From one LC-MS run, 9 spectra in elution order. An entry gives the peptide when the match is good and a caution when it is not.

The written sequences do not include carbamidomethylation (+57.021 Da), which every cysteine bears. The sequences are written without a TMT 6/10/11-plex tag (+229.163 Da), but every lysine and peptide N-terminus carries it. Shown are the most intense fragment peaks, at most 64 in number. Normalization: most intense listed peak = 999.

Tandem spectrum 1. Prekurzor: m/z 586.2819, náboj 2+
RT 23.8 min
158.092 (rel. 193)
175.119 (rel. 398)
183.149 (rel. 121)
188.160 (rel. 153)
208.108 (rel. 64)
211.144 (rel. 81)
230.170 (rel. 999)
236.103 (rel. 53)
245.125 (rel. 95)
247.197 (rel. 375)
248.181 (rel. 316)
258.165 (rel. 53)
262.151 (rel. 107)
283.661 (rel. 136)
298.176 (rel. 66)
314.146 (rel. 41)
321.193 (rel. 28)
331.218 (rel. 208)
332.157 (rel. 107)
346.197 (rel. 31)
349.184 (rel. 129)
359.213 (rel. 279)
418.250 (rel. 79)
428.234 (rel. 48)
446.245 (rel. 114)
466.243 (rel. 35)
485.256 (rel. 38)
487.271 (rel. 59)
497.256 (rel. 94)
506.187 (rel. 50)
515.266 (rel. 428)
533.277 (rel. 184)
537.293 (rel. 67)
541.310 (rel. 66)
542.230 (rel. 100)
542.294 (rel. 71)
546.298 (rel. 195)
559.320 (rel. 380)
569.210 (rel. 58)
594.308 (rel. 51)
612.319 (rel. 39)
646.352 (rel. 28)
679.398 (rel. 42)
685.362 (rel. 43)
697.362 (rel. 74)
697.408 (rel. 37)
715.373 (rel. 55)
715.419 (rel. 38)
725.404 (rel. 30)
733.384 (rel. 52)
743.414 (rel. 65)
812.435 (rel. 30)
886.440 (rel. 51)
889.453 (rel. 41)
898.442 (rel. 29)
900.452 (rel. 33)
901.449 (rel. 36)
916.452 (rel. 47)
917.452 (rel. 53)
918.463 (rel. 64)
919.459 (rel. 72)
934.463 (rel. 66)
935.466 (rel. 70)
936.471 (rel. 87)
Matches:
1. ESS[Phospho]PLSSR, 90%
2. ES[Phospho]SPLSSR, 5%
Positional isomers that this scan does not fully resolve.
Explained peaks (top candidate): y1 (175.119), y2 (262.151), y3 (349.184), y5 (559.320), b1 (359.213), b2 (446.245), y1-NH3 (158.092), y2-NH3 (245.125), y3-NH3 (332.157), y5-H2O (541.310), y5-NH3 (542.294), y7-H3PO4 (715.373), b2-H2O (428.234), b3-H3PO4 (515.266), b4-H3PO4 (612.319), b5-H3PO4 (725.404), b6-H3PO4 (812.435), a1 (331.218), a2 (418.250), parent-H3PO4²⁺ (537.293), internal PLS (298.176), tag ion (230.170)

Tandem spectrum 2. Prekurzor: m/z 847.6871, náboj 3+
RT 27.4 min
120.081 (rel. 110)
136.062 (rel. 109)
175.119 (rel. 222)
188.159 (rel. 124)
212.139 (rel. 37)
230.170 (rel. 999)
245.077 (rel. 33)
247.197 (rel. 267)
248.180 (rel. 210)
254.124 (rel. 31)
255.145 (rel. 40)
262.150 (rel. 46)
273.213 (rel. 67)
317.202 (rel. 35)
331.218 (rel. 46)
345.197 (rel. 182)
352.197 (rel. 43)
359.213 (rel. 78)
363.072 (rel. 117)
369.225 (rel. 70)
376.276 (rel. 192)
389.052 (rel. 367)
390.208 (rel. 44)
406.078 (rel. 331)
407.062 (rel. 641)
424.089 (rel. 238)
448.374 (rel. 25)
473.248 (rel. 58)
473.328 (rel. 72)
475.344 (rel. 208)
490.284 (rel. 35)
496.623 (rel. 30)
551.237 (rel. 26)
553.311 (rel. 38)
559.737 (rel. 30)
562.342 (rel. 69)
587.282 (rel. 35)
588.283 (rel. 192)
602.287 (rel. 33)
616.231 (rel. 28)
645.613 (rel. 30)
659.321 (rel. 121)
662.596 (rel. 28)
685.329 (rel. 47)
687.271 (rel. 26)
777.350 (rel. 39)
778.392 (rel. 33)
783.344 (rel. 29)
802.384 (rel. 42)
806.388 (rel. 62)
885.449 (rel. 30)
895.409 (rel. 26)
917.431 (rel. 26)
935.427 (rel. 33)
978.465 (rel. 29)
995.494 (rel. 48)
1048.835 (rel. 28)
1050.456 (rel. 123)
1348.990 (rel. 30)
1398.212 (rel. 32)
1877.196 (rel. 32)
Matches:
1. ENDAFEDGGRQS[Phospho]LM[Oxidation]EM[Oxidation]QSR, 98%
Explained peaks: y1 (175.119), y2 (262.150), y3 (390.208), b1 (359.213), b2 (473.248), b3 (588.283), b4 (659.321), b5 (806.388), b6 (935.427), b7 (1050.456), y5-CH4SO (602.287), b6-H2O (917.431), a1 (331.218), a5 (778.392), immonium F (120.081), tag ion (230.170)

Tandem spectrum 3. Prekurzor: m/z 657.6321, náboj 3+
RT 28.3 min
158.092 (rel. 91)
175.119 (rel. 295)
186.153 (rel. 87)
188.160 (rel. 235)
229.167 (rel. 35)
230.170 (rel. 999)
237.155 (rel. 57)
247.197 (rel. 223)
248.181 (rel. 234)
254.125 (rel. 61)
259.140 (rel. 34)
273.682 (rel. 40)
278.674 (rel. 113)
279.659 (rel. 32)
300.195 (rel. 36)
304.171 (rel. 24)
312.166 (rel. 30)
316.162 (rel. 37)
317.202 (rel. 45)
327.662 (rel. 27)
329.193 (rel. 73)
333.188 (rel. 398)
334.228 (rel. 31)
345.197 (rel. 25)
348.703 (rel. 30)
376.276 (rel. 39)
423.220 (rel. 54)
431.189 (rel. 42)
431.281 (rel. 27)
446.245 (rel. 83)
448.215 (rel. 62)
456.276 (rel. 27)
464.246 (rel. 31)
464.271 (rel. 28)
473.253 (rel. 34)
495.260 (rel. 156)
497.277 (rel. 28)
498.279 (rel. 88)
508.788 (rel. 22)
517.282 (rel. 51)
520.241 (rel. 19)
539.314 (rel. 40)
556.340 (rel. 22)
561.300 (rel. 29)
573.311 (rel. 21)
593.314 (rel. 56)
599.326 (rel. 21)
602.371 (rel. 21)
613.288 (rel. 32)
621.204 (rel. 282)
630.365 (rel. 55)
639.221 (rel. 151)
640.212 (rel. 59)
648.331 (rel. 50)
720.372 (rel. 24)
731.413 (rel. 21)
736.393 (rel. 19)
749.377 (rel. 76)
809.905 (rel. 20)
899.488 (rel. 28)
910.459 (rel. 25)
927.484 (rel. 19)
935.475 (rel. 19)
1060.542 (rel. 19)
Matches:
1. SRT[Phospho]ASGS[Phospho]SVTSLDGTR, 45%
2. SRT[Phospho]AS[Phospho]GSSVTSLDGTR, 45%
3. SRT[Phospho]ASGSS[Phospho]VTSLDGTR, 5%
Positional isomers that this scan does not fully resolve.
Explained peaks (top candidate): y1 (175.119), y3 (333.188), y4 (448.215), y5 (561.300), y6 (648.331), y7 (749.377), y9 (935.475), b1 (317.202), b2²⁺ (237.155), b3²⁺ (327.662), y1-NH3 (158.092), y2-NH3 (259.140), y3-NH3 (316.162), y4-NH3 (431.189), b2-NH3 (456.276), b3-H3PO4 (556.340), b3-H3PO4²⁺ (278.674), b10-H3PO4²⁺ (613.288), tag ion (230.170)

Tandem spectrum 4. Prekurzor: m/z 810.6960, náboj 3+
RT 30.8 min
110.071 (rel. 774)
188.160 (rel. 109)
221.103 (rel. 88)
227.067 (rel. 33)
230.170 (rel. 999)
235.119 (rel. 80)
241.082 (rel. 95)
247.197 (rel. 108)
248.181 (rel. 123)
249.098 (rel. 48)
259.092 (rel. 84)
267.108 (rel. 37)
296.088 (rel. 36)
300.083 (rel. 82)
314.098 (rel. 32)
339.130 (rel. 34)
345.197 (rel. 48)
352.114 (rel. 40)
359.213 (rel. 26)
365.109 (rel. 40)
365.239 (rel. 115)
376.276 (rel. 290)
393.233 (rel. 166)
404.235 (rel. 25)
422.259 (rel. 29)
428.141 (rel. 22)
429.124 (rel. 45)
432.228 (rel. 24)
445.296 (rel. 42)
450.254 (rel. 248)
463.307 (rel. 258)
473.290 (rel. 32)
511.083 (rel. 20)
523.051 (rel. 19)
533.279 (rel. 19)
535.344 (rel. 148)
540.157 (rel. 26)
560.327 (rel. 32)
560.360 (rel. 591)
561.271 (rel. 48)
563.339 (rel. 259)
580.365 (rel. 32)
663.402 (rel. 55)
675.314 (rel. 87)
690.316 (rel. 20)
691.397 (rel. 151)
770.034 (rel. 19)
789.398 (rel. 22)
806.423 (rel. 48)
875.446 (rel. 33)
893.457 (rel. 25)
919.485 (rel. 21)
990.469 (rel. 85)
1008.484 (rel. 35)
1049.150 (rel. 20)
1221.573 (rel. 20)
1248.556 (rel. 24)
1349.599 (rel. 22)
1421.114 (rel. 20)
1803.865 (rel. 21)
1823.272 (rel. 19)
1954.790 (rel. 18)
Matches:
1. YGLQDS[Phospho]DEEEEEHPSK, 95%
Explained peaks: y1 (376.276), y2 (463.307), y3 (560.360), b1 (393.233), b2 (450.254), b3 (563.339), b4 (691.397), b5 (806.423), y2-H2O (445.296), b5-NH3 (789.398), b6-H3PO4 (875.446), b7-H3PO4 (990.469), b9-H3PO4 (1248.556), a1 (365.239), a2 (422.259), a3 (535.344), a4 (663.402), internal HP (235.119), internal EE-H2O (241.082), internal EH-H2O (249.098), internal EE (259.092), internal EH (267.108), immonium H (110.071), tag ion (230.170)

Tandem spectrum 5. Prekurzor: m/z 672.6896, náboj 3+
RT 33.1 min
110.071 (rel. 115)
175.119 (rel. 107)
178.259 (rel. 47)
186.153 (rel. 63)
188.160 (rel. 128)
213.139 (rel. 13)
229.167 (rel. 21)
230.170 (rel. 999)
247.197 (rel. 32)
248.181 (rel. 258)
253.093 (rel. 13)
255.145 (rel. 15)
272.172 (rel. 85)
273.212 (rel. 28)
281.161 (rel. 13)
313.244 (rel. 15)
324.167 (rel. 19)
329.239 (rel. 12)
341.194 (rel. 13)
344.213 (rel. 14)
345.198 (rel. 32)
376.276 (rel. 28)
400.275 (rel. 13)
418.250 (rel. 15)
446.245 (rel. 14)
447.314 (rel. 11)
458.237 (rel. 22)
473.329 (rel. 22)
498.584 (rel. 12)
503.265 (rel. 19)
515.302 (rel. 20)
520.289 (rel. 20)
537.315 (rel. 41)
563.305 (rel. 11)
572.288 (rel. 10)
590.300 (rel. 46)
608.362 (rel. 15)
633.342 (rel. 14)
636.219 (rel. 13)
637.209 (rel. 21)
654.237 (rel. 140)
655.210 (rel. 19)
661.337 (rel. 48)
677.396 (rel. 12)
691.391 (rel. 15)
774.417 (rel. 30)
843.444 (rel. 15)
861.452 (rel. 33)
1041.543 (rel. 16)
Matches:
1. DTGSALSYKPVS[Phospho]PR, 99%
Explained peaks: y1 (175.119), y2 (272.172), b1 (345.198), b2 (446.245), b3 (503.265), b4 (590.300), b5 (661.337), b6 (774.417), b7 (861.452), b9²⁺ (691.391), y2-NH3 (255.145), y3-H3PO4 (341.194), y5-H3PO4 (537.315), b4-H2O (572.288), b7-H2O (843.444), a2 (418.250), a5 (633.342), tag ion (230.170)

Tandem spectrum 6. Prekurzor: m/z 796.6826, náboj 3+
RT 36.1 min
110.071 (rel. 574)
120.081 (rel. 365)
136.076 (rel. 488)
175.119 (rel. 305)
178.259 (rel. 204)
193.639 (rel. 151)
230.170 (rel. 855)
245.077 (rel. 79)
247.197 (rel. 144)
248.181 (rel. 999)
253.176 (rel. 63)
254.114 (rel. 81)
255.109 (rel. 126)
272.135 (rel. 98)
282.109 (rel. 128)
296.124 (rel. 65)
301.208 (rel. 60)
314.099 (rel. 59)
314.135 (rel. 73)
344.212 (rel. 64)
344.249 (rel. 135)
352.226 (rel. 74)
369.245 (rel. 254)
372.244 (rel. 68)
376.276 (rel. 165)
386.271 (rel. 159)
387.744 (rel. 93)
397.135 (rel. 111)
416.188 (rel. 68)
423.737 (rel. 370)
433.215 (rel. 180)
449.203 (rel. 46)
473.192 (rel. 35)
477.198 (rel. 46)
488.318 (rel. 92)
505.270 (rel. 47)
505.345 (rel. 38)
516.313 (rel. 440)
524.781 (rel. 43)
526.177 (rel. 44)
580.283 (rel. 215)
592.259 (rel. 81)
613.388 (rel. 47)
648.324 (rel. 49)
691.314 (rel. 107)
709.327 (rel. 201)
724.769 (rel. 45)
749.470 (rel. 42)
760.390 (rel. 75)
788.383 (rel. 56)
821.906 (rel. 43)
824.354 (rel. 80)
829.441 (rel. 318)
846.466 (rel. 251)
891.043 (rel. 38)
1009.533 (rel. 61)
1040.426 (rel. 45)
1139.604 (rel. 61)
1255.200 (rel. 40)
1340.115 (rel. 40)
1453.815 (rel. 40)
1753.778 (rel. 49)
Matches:
1. RFPTDYAS[Phospho]TSEDEFGSNR, 50%
2. RFPTDYAST[Phospho]SEDEFGSNR, 45%
Positional isomers that this scan does not fully resolve.
Explained peaks (top candidate): y1 (175.119), y4 (433.215), y5 (580.283), y6 (709.327), y7 (824.354), y8²⁺ (477.198), y9 (1040.426), b1 (386.271), b1²⁺ (193.639), b5 (846.466), b5²⁺ (423.737), b6 (1009.533), b6²⁺ (505.270), y2-NH3 (272.135), y4-NH3 (416.188), y6-H2O (691.314), b2-NH3 (516.313), b5-NH3 (829.441), a2 (505.345), internal ED (245.077), internal PTD-H2O (296.124), internal PTD (314.135), immonium F (120.081), immonium Y (136.076), tag ion (230.170)

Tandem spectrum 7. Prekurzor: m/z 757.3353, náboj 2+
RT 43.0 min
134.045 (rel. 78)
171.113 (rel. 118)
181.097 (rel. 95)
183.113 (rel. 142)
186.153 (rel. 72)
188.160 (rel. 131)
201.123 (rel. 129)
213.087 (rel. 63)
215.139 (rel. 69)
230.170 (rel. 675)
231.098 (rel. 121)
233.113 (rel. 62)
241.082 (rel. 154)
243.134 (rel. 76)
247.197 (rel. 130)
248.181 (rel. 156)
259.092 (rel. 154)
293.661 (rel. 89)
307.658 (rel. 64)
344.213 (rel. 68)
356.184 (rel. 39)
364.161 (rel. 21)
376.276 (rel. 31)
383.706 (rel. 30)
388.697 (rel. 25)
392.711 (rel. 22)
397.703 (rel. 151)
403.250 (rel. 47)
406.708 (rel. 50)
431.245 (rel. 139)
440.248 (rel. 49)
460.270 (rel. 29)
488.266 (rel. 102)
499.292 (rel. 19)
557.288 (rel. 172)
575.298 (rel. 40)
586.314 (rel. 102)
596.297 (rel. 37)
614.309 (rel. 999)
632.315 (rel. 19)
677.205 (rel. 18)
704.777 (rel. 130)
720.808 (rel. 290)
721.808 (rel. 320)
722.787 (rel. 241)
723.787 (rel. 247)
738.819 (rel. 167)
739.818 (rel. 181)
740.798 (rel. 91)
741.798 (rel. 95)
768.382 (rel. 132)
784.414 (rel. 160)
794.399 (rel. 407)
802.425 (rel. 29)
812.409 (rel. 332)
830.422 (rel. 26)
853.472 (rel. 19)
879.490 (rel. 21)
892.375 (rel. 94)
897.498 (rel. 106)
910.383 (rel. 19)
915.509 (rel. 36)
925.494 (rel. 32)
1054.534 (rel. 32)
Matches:
1. GGSGS[Phospho]GPTIEEVD, 85%
2. GGSGSGPT[Phospho]IEEVD, 15%
Positional isomers that this scan does not fully resolve.
Explained peaks (top candidate): y1 (134.045), y2 (233.113), b2 (344.213), b3 (431.245), b4 (488.266), b8 (910.383), b5-H3PO4 (557.288), b6-H3PO4 (614.309), b8-H3PO4 (812.409), b8-H2O (892.375), b9-H3PO4 (925.494), b10-H3PO4 (1054.534), a3 (403.250), a4 (460.270), tag ion (230.170)

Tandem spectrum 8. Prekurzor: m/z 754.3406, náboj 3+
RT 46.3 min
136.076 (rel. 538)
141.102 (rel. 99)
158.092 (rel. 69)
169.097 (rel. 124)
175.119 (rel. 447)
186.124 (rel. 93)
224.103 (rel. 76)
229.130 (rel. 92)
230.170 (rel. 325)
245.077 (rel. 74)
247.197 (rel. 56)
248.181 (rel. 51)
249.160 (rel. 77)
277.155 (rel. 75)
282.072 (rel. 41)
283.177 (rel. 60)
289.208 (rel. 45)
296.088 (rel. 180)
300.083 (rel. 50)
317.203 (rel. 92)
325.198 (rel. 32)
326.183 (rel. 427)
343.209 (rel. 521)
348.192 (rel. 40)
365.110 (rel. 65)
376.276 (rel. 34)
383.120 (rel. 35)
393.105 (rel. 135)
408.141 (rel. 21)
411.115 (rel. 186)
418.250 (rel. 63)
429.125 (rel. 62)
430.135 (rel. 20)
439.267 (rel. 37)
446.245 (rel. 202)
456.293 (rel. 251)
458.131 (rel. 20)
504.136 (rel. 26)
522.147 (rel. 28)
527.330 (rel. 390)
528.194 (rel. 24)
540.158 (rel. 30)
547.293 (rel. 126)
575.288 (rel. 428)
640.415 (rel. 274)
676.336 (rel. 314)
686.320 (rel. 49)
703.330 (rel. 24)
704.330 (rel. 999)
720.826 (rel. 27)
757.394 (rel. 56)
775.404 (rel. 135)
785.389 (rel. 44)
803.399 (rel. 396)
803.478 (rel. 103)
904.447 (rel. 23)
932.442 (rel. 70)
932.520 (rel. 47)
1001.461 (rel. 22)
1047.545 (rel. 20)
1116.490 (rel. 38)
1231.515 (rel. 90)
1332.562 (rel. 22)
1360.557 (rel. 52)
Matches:
1. SEEEVES[Phospho]DDEYLALPAR, 99%
Explained peaks: y1 (175.119), y3 (343.209), y4 (456.293), y5 (527.330), y6 (640.415), y7 (803.478), y8 (932.520), y9 (1047.545), b1 (317.203), b2 (446.245), b3 (575.288), b4 (704.330), b5 (803.399), b6 (932.442), y1-NH3 (158.092), y2-NH3 (229.130), y3-H2O (325.198), y3-NH3 (326.183), y4-NH3 (439.267), b4-H2O (686.320), b5-H2O (785.389), b7-H3PO4 (1001.461), b8-H3PO4 (1116.490), b9-H3PO4 (1231.515), b10-H3PO4 (1360.557), a1 (289.208), a2 (418.250), a3 (547.293), a4 (676.336), a5 (775.404), a6 (904.447), internal PA-CO (141.102), internal PA (169.097), internal DE (245.077), internal YL-CO (249.160), internal YL (277.155), internal YLA (348.192), internal DEY (408.141), immonium Y (136.076), tag ion (230.170)

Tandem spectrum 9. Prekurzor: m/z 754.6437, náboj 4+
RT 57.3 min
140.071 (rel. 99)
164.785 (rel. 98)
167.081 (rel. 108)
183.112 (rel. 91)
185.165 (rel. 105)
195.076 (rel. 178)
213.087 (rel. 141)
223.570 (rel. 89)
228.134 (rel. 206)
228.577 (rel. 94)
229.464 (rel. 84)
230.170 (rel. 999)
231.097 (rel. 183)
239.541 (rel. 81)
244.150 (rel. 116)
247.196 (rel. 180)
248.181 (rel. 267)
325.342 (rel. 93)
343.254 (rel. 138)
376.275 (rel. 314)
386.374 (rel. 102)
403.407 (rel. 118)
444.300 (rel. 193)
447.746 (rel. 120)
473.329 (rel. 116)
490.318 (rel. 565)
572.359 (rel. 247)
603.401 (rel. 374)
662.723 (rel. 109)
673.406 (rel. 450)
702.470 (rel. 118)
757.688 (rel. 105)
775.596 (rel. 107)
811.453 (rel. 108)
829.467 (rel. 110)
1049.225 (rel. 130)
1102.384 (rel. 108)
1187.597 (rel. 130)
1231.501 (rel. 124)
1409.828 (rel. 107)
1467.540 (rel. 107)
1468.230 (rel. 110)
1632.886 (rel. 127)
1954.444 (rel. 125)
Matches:
1. LTQTS[Phospho]STEQLNVLETETEVLNK, 35%
2. LTQTSS[Phospho]TEQLNVLETETEVLNK, 35%
3. LTQTSST[Phospho]EQLNVLETETEVLNK, 15%
4. anything else, 15%
Positional isomers that this scan does not fully resolve.
Explained peaks (top candidate): y1 (376.275), y2 (490.318), y3 (603.401), y4 (702.470), b1 (343.254), b2 (444.300), b3 (572.359), b4 (673.406), b6-H3PO4 (829.467), b9-H3PO4 (1187.597), tag ion (230.170)

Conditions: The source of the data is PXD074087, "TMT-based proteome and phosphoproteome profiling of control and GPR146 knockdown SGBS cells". Biological source: Homo sapiens. Urea lysis, TCEP/chloroacetamide, Lys-C/trypsin digestion, HLB desalting; TiO2 phosphopeptide enrichment; TMT6plex labelling, pooling, high-pH RP fractionation; nLC1000 with 50 cm EasySpray C18, 70 min gradient, Orbitrap Fusion Lumos DDA positive mode, HCD. Conditions of this sample: strain: SGBS; material: preadipocyte cells; extract: TiO2-enriched phosphopeptides; multiplexed conditions: control and GPR146 knockdown, 3 replicates each. Digestion: trypsin. Instrument used: Orbitrap Fusion Lumos. Fragmentation used: HCD.